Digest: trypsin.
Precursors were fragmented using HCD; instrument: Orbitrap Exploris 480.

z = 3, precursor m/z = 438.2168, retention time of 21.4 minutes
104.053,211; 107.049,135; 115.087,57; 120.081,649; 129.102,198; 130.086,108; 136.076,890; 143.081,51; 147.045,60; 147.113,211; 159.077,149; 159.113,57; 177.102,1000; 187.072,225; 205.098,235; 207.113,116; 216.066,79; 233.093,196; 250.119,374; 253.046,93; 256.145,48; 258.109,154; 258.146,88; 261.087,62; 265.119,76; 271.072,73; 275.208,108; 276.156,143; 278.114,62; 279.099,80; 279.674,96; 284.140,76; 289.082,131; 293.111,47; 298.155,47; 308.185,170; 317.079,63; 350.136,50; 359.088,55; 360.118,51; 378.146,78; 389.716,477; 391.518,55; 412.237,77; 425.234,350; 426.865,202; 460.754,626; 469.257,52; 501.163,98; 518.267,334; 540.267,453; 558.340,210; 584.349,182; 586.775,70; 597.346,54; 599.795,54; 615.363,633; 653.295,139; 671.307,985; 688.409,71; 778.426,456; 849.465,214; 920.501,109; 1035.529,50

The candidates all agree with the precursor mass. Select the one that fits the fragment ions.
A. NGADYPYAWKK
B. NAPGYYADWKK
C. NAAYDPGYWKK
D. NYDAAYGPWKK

It is D, NYDAAYGPWKK. Count of matched b and y ions: 3 for A, 3 for B, 5 for C and 16 for D.

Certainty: 99%
Peak identities: int. AA-CO at 115.087, y1-H2O at 129.102, y1-NH3 at 130.086, imm(Y) at 136.076, int. AA at 143.081, y1 at 147.113, int. DA-CO at 159.077, int. DA at 187.072, a2 at 250.119, int. PW-CO at 256.145, int. DAA at 258.109, b2-NH3 at 261.087, y2 at 275.208, b2 at 278.114, int. YD at 279.099, y4++ at 279.674, int. PW at 284.140, y5++ at 308.185, int. YDA at 350.136, y6++ at 389.716, int. PWK at 412.237, y7++ at 425.234, y8++ at 460.754, int. GPWK at 469.257, y9++ at 518.267, y4 at 558.340, y10++ at 599.795, y5 at 615.363, y6 at 778.426, y7 at 849.465, y8 at 920.501, y9 at 1035.529